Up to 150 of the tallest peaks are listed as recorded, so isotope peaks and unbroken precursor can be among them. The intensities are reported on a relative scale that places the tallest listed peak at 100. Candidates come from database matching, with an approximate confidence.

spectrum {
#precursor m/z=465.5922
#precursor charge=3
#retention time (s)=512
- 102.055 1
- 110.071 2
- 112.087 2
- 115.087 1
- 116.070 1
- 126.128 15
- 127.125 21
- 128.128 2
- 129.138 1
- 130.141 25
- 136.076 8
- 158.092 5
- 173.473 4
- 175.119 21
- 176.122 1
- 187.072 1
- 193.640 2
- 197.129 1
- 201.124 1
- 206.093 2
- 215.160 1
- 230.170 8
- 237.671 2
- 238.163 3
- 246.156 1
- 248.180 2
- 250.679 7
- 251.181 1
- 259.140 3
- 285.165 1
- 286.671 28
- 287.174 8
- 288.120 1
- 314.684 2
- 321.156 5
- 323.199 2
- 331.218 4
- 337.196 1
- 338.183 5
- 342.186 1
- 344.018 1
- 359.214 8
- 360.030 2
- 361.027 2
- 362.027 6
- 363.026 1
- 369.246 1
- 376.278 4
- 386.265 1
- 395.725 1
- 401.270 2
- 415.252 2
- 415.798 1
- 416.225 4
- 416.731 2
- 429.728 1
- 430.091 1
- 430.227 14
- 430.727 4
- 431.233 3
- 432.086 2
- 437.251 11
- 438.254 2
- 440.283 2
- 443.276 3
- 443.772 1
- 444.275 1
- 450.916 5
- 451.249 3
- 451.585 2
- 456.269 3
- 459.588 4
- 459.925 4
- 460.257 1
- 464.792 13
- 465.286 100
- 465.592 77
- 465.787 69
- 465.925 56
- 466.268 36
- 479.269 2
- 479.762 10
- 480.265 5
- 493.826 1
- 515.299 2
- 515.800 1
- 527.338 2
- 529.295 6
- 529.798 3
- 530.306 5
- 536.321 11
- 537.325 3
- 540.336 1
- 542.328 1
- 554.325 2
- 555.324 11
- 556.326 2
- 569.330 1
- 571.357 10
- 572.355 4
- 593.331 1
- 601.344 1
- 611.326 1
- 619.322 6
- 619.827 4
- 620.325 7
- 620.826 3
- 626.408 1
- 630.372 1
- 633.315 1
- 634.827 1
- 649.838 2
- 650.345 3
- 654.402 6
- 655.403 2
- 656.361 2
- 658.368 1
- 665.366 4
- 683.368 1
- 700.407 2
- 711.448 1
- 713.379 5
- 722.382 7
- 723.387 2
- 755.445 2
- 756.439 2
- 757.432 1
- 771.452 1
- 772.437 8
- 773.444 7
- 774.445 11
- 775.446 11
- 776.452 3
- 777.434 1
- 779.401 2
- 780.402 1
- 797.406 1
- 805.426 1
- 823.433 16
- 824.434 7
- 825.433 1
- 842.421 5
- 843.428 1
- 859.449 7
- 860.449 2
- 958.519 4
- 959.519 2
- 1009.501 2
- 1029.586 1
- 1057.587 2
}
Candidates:
1) [TMT6plex]-RADTGEVVYR 99%
Error: +2.2 ppm
Share of listed intensity explained: 49%
Cleavages seen: 8 of 9
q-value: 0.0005
Source protein: Bardet-Biedl syndrome 2 protein homolog (CHLRE_06g257250v5, A0A2K3DMF6)
Organism: Chlamydomonas reinhardtii
Order not fixed by the main ion series: A2-D3
Matched peaks: 465.592 [precursor 3+] | 465.925 [precursor 3+ isotope] | 286.671 [b3 2+] | 130.141 [reporter] | 127.125 [reporter] | 175.119 [y1] | 823.433 [y7] | 126.128 [reporter] | 430.227 [b6 2+] | 536.321 [y4] | 437.251 [y3] | 479.762 [b7 2+] | 136.076 [immonium Y] | 230.170 [tag ion] | 287.174 [b3 2+ isotope] | 824.434 [y7 isotope] | 722.382 [y6] | 859.449 [b6] | 529.295 [b8 2+] | 158.092 [y1-NH3] | 321.156 [y2-NH3] | 713.379 [b5-NH3] | 842.421 [b6-NH3] | 338.183 [y2] | 480.265 [b7 2+ isotope] | 430.727 [b6 2+ isotope] | 459.588 [precursor-H2O 3+] | 665.366 [y5] | 958.519 [b7] | 459.925 [precursor-H2O 3+ isotope] | 529.798 [b8 2+ isotope] | 537.325 [y4 isotope] | 431.233 [b6 2+ 2nd isotope] | 860.449 [b6 isotope] | 723.387 [y6 isotope] | 128.128 [reporter] | 112.087 [immonium R-NH3] | 440.283 [b2-NH3] | 1057.587 [b8] | 1009.501 [y9] | 438.254 [y3 isotope] | 656.361 [b4-NH3] | 193.640 [b1 2+] | 554.325 [b3-H2O] | 959.519 [b7 isotope] | 460.257 [precursor-H2O 3+ 2nd isotope] | 1029.586 [a8] | 805.426 [y7-H2O] | 843.428 [b6-NH3 isotope] | 176.122 [y1 isotope] | 337.196 [b4 2+] | 288.120 [internal ADT] | 187.072 [internal AD] | 102.055 [immonium E] | 825.433 [y7 2nd isotope] | 129.138 [reporter]

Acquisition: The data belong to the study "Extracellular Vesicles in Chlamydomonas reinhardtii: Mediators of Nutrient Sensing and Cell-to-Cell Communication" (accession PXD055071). Source organism: Chlamydomonas reinhardtii. Sample details: material: extracellular vesicles from culture medium. Proteins were digested with trypsin. The mass spectrometer used was Orbitrap Fusion, with HCD as the fragmentation method.